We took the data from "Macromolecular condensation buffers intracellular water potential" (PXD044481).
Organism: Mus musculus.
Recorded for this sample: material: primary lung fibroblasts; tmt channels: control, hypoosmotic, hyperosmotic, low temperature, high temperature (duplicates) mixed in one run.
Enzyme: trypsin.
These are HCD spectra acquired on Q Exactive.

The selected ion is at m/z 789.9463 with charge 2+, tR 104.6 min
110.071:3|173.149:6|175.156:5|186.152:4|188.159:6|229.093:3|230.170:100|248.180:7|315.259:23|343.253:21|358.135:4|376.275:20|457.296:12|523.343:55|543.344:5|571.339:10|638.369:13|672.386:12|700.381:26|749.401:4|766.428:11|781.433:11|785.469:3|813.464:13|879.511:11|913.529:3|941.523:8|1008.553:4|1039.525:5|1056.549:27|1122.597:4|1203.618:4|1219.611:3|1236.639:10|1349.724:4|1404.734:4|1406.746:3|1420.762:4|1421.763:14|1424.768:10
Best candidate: [+229.1629]-INNELQDFK[+229.1629] (0.99)
Mods: a TMT 6/10/11-plex tag on the N-terminus and a TMT 6/10/11-plex tag on K9
Molecular formula: C65[13C]8H117N15[15N]2O21
Precursor error: -2.4 ppm
Share of listed intensity explained: 86%
Species: Mus musculus
Precursor neutral mass: 1577.878 Da
Fragment assignments:
110.071:3 "n/a"|173.149:6 "n/a"|175.156:5 "n/a"|186.152:4 "n/a"|188.159:6 "n/a"|229.093:3 "internal NN"|230.170:100 "whole tag"|248.180:7 "n/a"|315.259:23 "a1"|343.253:21 "b1"|358.135:4 "internal NNE"|376.275:20 "y1"|457.296:12 "b2"|523.343:55 "y2"|543.344:5 "a3"|571.339:10 "b3"|638.369:13 "y3"|672.386:12 "a4"|700.381:26 "b4"|749.401:4 "y4-NH3"|766.428:11 "y4"|781.433:11 "precursor-NH3^2+"|785.469:3 "a5"|813.464:13 "b5"|879.511:11 "y5"|913.529:3 "a6"|941.523:8 "b6"|1008.553:4 "y6"|1039.525:5 "b7-NH3"|1056.549:27 "b7"|1122.597:4 "y7"|1203.618:4 "b8"|1219.611:3 "y8-NH3"|1236.639:10 "y8"|1349.724:4 "n/a"|1404.734:4 "n/a"|1406.746:3 "n/a"|1420.762:4 "n/a"|1421.763:14 "n/a"|1424.768:10 "n/a"